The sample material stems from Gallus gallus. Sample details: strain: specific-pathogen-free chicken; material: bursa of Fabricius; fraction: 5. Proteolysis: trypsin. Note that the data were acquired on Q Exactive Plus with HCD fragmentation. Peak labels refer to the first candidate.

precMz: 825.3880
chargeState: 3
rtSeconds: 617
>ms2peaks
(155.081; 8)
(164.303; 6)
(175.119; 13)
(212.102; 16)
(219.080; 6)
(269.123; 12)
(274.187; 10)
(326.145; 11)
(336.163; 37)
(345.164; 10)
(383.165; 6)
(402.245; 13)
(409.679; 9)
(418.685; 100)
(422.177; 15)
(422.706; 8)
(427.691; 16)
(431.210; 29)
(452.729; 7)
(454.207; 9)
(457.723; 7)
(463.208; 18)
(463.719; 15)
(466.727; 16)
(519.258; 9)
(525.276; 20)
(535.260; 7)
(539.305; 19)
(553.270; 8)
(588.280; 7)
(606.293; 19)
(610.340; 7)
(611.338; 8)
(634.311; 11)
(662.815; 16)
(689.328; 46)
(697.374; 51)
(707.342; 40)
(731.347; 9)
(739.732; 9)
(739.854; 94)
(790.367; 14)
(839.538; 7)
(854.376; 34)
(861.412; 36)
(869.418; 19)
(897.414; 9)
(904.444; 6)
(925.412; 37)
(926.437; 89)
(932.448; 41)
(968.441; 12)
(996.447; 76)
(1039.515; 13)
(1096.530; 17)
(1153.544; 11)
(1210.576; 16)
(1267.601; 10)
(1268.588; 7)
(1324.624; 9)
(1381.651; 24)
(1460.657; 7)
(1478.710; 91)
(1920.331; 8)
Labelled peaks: y1 +R at 175.119, y2 +V at 274.187, y3 +Q at 402.245, y4 +H at 539.305, y5 +A at 610.340, y6 +S at 697.374, y8 +GD at 869.418, y9 +G at 926.437, y9^2 at 463.719, y10 +L at 1039.515, y11 +G at 1096.530, y13 +GG at 1210.576, y14 +G at 1267.601, y14^2 at 634.311, y15 +G at 1324.624, y15^2 at 662.815, y16 +G at 1381.651, y17 +P at 1478.710, y17^2 at 739.854, b3 +(+229.16)-DSS at 519.258, b4 +S at 606.293, b5 +T at 707.342, b6 +M(+15.99) at 854.376, b7 +A at 925.412, b8 +A at 996.447, y17-NH3^2 at 731.347, b4-H2O at 588.280, b5-H2O at 689.328, b7-CH4SO at 861.412, b8-CH4SO at 932.448, a7 at 897.414, int(PG) at 155.081, int(PGG) at 212.102, int(M(+15.99)A) at 219.080, int(PGGG) at 269.123, int(PGGGG) at 326.145, int(PGGGGG) at 383.165
Proposed sequence: (+229.16)-DSSSTM(+15.99)AAPGGGGGGLGGDSAHQVR
Confidence: 0.99
PTMs: a TMT 6/10/11-plex tag on the N-terminus and oxidation on M6
Calculated monoisotopic mass: 2473.1455 Da
Protein's organism: Gallus gallus
Observed mass: 2473.142 Da
Order taken from the database: D1-S3, G18-D19